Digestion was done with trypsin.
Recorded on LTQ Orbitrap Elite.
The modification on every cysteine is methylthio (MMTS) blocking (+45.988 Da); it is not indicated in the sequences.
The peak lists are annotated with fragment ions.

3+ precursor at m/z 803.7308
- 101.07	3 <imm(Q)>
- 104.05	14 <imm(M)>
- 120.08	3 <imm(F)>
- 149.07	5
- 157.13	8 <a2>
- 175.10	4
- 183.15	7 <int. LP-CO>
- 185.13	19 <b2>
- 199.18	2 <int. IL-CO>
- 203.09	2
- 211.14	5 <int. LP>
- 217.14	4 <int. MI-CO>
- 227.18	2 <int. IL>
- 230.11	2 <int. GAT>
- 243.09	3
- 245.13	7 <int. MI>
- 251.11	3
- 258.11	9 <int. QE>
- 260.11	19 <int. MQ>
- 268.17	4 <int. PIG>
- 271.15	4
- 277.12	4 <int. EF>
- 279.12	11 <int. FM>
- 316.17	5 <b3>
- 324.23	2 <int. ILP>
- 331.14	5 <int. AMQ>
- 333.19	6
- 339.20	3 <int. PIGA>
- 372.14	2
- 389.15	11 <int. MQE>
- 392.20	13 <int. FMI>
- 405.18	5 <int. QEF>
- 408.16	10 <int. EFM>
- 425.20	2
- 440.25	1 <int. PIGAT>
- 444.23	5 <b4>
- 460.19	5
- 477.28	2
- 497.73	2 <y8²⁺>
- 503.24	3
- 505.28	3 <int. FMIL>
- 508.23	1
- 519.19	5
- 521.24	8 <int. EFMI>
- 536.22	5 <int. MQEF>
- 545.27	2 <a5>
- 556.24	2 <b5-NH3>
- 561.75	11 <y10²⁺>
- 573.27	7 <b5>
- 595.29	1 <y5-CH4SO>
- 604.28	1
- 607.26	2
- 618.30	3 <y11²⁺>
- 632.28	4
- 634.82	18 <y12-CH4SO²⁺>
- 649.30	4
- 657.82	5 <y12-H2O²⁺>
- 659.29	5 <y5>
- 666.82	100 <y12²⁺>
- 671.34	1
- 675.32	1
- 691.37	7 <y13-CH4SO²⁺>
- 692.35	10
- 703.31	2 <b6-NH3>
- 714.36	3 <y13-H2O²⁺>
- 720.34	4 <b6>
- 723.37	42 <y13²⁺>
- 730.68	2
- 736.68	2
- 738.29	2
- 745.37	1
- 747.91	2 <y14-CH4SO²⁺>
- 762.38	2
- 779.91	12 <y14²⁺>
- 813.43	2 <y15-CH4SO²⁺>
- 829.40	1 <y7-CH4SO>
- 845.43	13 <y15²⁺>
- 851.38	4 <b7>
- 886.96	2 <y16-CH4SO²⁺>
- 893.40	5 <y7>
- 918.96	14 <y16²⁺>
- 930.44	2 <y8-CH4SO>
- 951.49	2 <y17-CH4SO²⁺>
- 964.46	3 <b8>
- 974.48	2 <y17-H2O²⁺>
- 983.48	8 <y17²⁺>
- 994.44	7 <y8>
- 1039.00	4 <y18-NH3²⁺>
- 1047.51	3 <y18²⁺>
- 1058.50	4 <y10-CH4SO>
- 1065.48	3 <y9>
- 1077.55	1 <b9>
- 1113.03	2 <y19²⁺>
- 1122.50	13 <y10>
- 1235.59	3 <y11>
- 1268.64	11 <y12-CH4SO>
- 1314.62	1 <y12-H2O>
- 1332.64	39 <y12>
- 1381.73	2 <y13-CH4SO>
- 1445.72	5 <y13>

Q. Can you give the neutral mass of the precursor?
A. The neutral mass is 2408.171 Da, from (m/z − 1.00728) × 3.

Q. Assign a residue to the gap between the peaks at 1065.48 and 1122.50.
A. With a residue mass of 57.02, glycine (G) matches the gap of 57.02.

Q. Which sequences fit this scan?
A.
- LAMQEFMILPIGATSFHEAM(+15.99)R - 0.99

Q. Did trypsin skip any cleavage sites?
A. None present.

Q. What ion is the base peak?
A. m/z 666.82 is assigned as y12²⁺, that is, the last 12 residues (PIGATSFHEAMR), charge 2+.

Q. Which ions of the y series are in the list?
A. y5, y7, y8, y9, y10, y11, y12, y13, y14, y15, y16, y17, y18 and y19.